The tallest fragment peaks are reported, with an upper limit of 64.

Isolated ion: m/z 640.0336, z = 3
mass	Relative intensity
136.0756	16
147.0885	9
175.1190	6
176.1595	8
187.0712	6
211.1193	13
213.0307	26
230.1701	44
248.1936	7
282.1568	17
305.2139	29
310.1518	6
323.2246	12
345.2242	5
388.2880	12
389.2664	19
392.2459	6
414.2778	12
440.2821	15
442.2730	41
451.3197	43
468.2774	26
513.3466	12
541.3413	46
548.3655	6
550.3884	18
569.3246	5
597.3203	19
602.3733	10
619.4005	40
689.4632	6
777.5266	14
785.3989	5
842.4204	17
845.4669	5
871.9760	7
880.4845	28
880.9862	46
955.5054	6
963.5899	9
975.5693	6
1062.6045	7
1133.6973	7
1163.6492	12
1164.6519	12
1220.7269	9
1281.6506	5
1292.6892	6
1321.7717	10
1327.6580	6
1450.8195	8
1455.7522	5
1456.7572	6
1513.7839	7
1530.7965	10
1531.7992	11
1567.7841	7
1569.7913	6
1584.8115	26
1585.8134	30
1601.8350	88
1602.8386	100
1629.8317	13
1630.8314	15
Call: [TMTpro]-YETSGIGEARVK[TMTpro]
Confidence: 0.99
Mods: a TMTpro tag on the N-terminus and a TMTpro tag on K12 | Formula: C72[13C]14H142N18[15N]4O26 | Measured neutral mass: 1917.079 Da
Matched peaks:
ion	m/z
y1 +K[TMTpro]	451.3197
y2 +V	550.3884
y4 +AR	777.5266
y4(2+)	389.2664
y6 +GE	963.5899
y8 +GI	1133.6973
y9 +S	1220.7269
y10 +T	1321.7717
y11 +E	1450.8195
b1 +[TMTpro]-Y	468.2774
b2 +E	597.3203
b4 +TS	785.3989
b5 +G	842.4204
b6 +I	955.5054
y3-NH3	689.4632
a1	440.2821
a2	569.3246
imm. Y	136.0756
cleaved tag	305.2139

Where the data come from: Derived from Rattus norvegicus. Sample details: material: whole brain. Proteins were subjected to digestion with trypsin. Instrument and fragmentation method: Orbitrap Fusion, HCD.